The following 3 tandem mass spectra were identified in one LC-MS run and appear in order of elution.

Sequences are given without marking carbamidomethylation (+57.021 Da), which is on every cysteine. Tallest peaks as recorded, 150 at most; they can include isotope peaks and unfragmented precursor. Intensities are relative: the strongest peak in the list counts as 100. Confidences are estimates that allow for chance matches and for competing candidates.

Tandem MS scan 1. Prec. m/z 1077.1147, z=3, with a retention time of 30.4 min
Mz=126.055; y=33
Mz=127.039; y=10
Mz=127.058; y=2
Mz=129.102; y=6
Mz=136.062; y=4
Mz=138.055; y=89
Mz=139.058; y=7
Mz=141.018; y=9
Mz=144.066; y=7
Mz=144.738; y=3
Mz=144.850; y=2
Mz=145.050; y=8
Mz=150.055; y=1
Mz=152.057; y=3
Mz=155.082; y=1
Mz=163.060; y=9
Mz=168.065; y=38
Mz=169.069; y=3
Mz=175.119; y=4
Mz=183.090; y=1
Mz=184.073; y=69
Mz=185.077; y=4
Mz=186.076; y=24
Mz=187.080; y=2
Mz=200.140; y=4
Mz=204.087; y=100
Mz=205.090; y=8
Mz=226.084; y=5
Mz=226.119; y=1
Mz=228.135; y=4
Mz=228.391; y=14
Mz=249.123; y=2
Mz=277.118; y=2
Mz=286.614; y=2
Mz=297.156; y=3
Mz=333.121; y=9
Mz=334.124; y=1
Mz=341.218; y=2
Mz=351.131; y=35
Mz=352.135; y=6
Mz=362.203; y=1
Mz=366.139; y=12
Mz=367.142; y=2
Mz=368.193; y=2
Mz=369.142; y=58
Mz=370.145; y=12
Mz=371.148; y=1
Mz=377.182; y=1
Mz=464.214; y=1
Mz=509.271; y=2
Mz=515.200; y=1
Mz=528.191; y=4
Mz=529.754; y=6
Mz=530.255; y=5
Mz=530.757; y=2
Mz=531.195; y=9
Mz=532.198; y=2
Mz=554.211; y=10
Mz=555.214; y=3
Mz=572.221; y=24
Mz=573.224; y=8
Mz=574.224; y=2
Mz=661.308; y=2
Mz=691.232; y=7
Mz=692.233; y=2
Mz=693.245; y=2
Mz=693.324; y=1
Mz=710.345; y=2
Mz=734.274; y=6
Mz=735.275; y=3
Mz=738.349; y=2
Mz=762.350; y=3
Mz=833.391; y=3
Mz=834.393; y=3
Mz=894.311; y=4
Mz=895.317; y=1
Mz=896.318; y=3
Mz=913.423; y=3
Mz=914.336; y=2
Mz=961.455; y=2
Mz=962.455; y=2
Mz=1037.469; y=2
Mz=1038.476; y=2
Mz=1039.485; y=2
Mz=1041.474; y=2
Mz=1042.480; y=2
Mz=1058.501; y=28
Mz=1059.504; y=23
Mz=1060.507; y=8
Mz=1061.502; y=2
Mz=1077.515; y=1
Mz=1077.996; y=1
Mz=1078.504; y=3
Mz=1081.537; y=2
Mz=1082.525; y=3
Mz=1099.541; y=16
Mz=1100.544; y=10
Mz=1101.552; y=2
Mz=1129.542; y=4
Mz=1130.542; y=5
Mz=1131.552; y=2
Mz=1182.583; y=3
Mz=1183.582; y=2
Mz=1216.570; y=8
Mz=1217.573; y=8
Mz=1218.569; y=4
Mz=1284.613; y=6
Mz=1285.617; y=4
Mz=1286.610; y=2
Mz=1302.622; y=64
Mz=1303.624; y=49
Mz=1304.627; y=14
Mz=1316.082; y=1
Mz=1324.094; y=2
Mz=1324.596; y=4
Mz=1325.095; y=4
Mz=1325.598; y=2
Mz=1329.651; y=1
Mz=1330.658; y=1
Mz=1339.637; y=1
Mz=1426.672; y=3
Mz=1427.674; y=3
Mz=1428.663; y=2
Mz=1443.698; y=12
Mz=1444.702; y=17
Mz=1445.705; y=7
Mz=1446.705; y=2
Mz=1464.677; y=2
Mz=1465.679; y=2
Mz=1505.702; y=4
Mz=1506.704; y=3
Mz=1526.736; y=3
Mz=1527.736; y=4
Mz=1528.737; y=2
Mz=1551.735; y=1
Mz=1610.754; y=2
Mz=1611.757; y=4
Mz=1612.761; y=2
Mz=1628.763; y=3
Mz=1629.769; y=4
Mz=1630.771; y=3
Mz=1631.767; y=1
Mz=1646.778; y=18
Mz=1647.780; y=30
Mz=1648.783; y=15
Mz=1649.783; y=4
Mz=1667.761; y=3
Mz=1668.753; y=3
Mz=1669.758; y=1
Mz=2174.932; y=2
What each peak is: 175.119 (y1+ +R), 661.308 (y5+), 762.350 (y6+ +T), 833.391 (y7+ +A), 961.455 (y9+ +GA), 1058.501 (y10+ +P), 529.754 (y10++), 1129.542 (y11+ +A), 377.182 (y11+++), 1216.570 (y12+ +S), 1329.651 (y13+ +L), 228.135 (b2+ +NL), 1041.474 (y10-NH3+), 297.156 (b3-H2O+), 368.193 (b4-H2O+), 200.140 (a2+), 138.055 (HexNAc fragment), 144.066 (HexNAc fragment), 168.065 (HexNAc-2H2O), 186.076 (HexNAc-H2O), 204.087 (HexNAc), 366.139 (HexHexNAc), 528.191 (Hex2HexNAc), 1443.698 (Y0+), 1646.778 (Y1+), 226.119 (internal-APG), 139.058 (HexNAc fragment 13C), 169.069 (HexNAc-2H2O 13C), 187.080 (HexNAc-H2O 13C), 205.090 (HexNAc 13C), 367.142 (HexHexNAc 13C), 530.255 (y10++ 13C), 530.757 (y10++ 13C2), 834.393 (y7+ 13C), 962.455 (y9+ 13C), 1042.480 (y10-NH3+ 13C), 1059.504 (y10+ 13C), 1060.507 (y10+ 13C2), 1061.502 (y10+ 13C3), 1130.542 (y11+ 13C), 1131.552 (y11+ 13C2), 1217.573 (y12+ 13C), 1218.569 (y12+ 13C2), 1330.658 (y13+ 13C), 1444.702 (Y0+ 13C), 1445.705 (Y0+ 13C2), 1446.705 (Y0+ 13C3), 1647.780 (Y1+ 13C), 1648.783 (Y1+ 13C2), 1649.783 (Y1+ 13C3)
Proposed peptide: N(HexNAc4Hex6)LSAPGAATGNWER with an M+1 precursor
Confidence: probable
Molecular formula: C129H206N24O71; Precursor neutral mass: 3228.322 Da (M+1 peak)

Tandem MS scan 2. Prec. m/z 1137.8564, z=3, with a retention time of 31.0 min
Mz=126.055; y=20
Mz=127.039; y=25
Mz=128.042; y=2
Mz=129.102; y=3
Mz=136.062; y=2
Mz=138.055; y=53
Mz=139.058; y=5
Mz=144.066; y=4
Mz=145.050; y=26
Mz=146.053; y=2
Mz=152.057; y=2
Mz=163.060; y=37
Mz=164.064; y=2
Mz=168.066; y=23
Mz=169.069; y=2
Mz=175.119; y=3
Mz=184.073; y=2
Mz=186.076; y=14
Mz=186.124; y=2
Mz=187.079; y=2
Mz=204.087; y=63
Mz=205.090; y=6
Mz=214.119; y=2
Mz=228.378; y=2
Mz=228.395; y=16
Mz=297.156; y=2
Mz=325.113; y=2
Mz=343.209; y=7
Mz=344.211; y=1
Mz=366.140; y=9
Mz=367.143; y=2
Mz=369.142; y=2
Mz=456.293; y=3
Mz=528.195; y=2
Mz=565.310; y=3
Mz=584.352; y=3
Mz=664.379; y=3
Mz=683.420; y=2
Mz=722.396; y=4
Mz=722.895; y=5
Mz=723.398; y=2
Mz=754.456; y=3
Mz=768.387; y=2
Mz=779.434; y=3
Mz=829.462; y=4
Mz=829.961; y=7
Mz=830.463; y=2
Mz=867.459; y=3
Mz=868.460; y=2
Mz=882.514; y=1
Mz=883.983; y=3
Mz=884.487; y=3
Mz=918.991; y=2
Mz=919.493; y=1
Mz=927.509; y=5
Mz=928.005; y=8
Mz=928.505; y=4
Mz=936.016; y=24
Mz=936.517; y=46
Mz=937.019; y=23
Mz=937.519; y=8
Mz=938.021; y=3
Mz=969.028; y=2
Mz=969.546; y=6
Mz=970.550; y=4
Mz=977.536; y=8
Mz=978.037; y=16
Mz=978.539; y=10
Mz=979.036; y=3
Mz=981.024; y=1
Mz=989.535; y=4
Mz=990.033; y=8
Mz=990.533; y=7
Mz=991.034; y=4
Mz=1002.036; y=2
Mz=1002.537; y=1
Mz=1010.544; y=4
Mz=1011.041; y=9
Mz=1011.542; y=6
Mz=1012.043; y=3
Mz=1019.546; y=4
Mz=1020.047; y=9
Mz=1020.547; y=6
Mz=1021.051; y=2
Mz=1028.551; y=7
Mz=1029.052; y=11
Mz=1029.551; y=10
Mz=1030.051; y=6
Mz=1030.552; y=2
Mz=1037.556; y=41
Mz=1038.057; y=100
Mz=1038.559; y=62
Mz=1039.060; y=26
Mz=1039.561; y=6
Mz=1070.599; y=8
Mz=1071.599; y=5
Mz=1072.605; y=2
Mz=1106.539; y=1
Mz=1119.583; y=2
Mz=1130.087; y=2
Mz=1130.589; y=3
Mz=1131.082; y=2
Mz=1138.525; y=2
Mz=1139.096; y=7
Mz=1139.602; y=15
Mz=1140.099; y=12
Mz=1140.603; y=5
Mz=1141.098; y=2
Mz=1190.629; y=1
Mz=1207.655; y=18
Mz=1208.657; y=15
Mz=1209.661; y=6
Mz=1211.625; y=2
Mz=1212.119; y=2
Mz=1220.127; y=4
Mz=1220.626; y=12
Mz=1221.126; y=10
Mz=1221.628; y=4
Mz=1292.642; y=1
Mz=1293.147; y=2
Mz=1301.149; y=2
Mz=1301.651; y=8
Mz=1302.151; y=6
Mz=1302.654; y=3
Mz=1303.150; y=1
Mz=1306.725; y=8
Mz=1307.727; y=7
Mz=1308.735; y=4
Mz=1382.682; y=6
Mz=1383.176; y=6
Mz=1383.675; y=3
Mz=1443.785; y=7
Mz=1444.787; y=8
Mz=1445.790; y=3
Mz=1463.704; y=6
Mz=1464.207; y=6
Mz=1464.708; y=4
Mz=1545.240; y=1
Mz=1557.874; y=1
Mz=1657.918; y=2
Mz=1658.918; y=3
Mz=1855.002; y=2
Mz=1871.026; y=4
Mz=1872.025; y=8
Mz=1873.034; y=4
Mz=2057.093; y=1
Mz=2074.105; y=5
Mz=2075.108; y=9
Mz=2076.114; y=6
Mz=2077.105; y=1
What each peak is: 175.119 (y1+ +R), 343.209 (y3+ +PA), 456.293 (y4+ +L), 584.352 (y5+ +Q), 683.420 (y6+ +V), 754.456 (y7+ +A), 882.514 (y8+ +Q), 969.546 (y9+ +S), 1070.599 (y10+ +T), 1207.655 (y11+ +H), 1306.725 (y12+ +V), 1443.785 (y13+ +H), 722.396 (y13++), 1657.918 (y15+ +TL), 829.462 (y15++), 214.119 (b2+ +NV), 565.310 (b5+ +TLH), 664.379 (b6+ +V), 1190.629 (y11-NH3+), 297.156 (b3-H2O+), 186.124 (a2+), 138.055 (HexNAc fragment), 144.066 (HexNAc fragment), 168.066 (HexNAc-2H2O), 186.076 (HexNAc-H2O), 204.087 (HexNAc), 366.140 (HexHexNAc), 528.195 (Hex2HexNAc), 936.016 (Y0++), 1037.556 (Y1++), 1220.127 (Y3++), 1301.149 (Y4++), 1871.026 (Y0+), 2074.105 (Y1+), 139.058 (HexNAc fragment 13C), 169.069 (HexNAc-2H2O 13C), 187.079 (HexNAc-H2O 13C), 205.090 (HexNAc 13C), 344.211 (y3+ 13C), 367.143 (HexHexNAc 13C), 722.895 (y13++ 13C), 723.398 (y13++ 13C2), 829.961 (y15++ 13C), 830.463 (y15++ 13C2), 936.517 (Y0++ 13C), 937.019 (Y0++ 13C2), 937.519 (Y0++ 13C3), 970.550 (y9+ 13C), 1038.057 (Y1++ 13C), 1038.559 (Y1++ 13C2), 1039.060 (Y1++ 13C3), 1071.599 (y10+ 13C), 1072.605 (y10+ 13C2), 1208.657 (y11+ 13C), 1209.661 (y11+ 13C2), 1307.727 (y12+ 13C), 1308.735 (y12+ 13C2), 1444.787 (y13+ 13C), 1445.790 (y13+ 13C2), 1658.918 (y15+ 13C), 1872.025 (Y0+ 13C), 1873.034 (Y0+ 13C2), 2075.108 (Y1+ 13C), 2076.114 (Y1+ 13C2), 2077.105 (Y1+ 13C3)
Proposed peptide: N(HexNAc2Hex7)VTLHVHTSQAVQLPAR
Confidence: probable
Molecular formula: C139H231N29O69; Precursor error: +0.4 ppm; Precursor neutral mass: 3410.547 Da

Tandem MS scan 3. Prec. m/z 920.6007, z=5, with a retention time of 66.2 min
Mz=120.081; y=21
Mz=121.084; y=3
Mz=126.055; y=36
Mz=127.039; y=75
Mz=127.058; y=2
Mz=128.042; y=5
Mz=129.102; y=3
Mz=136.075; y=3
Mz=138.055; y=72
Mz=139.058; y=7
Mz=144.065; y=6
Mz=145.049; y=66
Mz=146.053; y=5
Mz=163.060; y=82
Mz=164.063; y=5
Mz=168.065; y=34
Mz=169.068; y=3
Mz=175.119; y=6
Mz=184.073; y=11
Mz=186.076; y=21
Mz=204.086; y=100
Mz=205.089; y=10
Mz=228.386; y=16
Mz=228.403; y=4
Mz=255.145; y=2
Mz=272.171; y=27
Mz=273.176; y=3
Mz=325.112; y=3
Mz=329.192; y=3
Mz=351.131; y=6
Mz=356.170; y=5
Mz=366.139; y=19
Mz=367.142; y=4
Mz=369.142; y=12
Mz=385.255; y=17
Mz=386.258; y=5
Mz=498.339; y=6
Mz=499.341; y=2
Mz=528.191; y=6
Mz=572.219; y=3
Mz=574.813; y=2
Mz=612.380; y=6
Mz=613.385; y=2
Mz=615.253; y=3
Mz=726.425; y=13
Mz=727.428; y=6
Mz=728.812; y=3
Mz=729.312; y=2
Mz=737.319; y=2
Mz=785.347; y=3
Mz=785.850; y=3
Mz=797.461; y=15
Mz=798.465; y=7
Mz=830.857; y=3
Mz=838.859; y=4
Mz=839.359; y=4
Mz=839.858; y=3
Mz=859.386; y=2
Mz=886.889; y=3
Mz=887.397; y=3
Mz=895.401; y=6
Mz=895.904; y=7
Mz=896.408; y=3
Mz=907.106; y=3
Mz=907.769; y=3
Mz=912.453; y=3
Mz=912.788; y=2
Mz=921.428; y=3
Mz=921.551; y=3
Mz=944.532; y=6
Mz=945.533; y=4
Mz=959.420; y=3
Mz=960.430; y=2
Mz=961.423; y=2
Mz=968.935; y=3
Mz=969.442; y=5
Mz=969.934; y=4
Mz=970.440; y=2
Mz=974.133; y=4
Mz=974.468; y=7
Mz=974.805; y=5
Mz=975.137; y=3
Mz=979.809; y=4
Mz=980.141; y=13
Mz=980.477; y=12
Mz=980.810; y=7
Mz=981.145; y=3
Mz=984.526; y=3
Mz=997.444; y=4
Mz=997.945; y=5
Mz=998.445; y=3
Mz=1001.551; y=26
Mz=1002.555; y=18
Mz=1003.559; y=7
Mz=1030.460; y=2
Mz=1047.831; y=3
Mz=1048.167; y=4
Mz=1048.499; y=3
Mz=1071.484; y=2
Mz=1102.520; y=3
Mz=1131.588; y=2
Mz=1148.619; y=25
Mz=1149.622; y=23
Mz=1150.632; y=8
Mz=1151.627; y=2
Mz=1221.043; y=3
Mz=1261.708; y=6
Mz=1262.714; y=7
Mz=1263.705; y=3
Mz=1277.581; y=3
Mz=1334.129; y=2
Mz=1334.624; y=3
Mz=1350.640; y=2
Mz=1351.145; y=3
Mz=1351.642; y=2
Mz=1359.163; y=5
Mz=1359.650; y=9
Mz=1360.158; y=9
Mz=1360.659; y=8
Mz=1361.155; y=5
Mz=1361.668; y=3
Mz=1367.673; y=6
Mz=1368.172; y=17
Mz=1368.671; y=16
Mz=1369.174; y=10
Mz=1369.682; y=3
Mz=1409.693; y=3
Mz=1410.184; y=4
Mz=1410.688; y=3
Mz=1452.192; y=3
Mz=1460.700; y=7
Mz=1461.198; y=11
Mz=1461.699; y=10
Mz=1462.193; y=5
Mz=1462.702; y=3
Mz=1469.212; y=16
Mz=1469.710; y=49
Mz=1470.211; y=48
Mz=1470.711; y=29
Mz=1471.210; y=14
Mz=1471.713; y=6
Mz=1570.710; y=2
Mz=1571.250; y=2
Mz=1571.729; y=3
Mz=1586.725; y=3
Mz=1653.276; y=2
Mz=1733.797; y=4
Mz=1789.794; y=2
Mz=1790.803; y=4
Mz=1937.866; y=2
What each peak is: 175.119 (y1+ +R), 272.171 (y2+ +P), 385.255 (y3+ +L), 498.339 (y4+ +L), 612.380 (y5+ +N), 726.425 (y6+ +N), 797.461 (y7+ +A), 944.532 (y8+ +F), 1001.551 (y9+ +G), 1148.619 (y10+ +F), 574.813 (y10++), 1261.708 (y11+ +L), 356.170 (b3+ +FAH), 615.253 (b6+ +GSD), 959.420 (b9+ +KTD), 1030.460 (b10+ +A), 737.319 (b14++), 1586.725 (b15+ +L), 1733.797 (b16+ +F), 1790.803 (b17+ +G), 969.442 (b18++ +F), 255.145 (y2-NH3+), 984.526 (y9-NH3+), 1131.588 (y10-NH3+), 728.812 (b14-NH3++), 785.347 (b15-NH3++), 138.055 (HexNAc fragment), 144.065 (HexNAc fragment), 168.065 (HexNAc-2H2O), 186.076 (HexNAc-H2O), 204.086 (HexNAc), 366.139 (HexHexNAc), 528.191 (Hex2HexNAc), 979.809 (Y1+++), 1367.673 (Y0++), 1469.212 (Y1++), 120.081 (immonium F), 121.084 (immonium F 13C), 139.058 (HexNAc fragment 13C), 169.068 (HexNAc-2H2O 13C), 205.089 (HexNAc 13C), 273.176 (y2+ 13C), 367.142 (HexHexNAc 13C), 386.258 (y3+ 13C), 499.341 (y4+ 13C), 613.385 (y5+ 13C), 727.428 (y6+ 13C), 729.312 (b14-NH3++ 13C), 785.850 (b15-NH3++ 13C), 798.465 (y7+ 13C), 945.533 (y8+ 13C), 960.430 (b9+ 13C), 980.141 (Y1+++ 13C), 980.477 (Y1+++ 13C2), 980.810 (Y1+++ 13C3), 1002.555 (y9+ 13C), 1003.559 (y9+ 13C2), 1149.622 (y10+ 13C), 1150.632 (y10+ 13C2), 1151.627 (y10+ 13C3), 1262.714 (y11+ 13C), 1368.172 (Y0++ 13C), 1368.671 (Y0++ 13C2), 1369.174 (Y0++ 13C3), 1469.710 (Y1++ 13C), 1470.211 (Y1++ 13C2), 1470.711 (Y1++ 13C3)
Proposed peptide: FAHGSDKTDANN(HexNAc2Hex9)NTLFGFANNLLPR
Confidence: probable
Molecular formula: C190H296N38O93; Precursor error: +1.5 ppm; Precursor neutral mass: 4597.967 Da

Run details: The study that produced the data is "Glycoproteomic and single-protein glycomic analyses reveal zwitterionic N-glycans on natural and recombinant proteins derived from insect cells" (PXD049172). The study covers Spodoptera frugiperda and Trichoplusia ni. Conditions of this sample: strain: Sf9; material: whole cell lysate; medium: IPL-41 medium without additives; time: 4 days; extract: tryptic glycopeptides, IP-HILIC enriched; fraction: IP-HILIC fraction 35. Protease used: trypsin. Mass spectrometer used: Orbitrap Exploris 480.